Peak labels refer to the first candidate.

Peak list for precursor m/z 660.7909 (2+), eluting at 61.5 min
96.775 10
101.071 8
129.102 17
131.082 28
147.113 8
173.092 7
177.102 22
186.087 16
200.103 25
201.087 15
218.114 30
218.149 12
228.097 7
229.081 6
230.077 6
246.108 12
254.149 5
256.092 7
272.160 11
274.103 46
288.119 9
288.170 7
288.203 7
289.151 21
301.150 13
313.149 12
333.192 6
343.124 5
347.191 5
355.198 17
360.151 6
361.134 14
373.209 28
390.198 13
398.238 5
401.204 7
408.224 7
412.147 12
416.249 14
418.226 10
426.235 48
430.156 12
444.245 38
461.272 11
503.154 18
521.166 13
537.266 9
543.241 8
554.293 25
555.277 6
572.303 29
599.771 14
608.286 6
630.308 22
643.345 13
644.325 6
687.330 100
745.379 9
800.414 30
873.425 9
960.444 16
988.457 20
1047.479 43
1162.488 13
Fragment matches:
129.102	y1-H2O
131.082	a1
147.113	y1
218.149	y2
246.108	a2
256.092	b2-H2O
274.103	b2
343.124	b3-H2O
347.191	y3
361.134	b3
401.204	y4-NH3
418.226	y4
503.154	b4-H2O
521.166	b4
630.308	y6
687.330	y7
800.414	y8
960.444	y9
1047.479	y10
1162.488	y11
Top candidate: (cam)-TDSC(cam)IGPDAEAK
Certainty: 0.75
Also possible: TD(cam)SC(cam)IGPDAEAK (confidence 0.10); anything else (confidence 0.15)

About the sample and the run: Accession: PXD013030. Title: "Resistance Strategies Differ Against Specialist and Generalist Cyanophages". The sample: organism: Synechococcus; treatment: cyanophage infection. Digestion was done with trypsin. MS2 spectra: HCD, acquired on Q Exactive.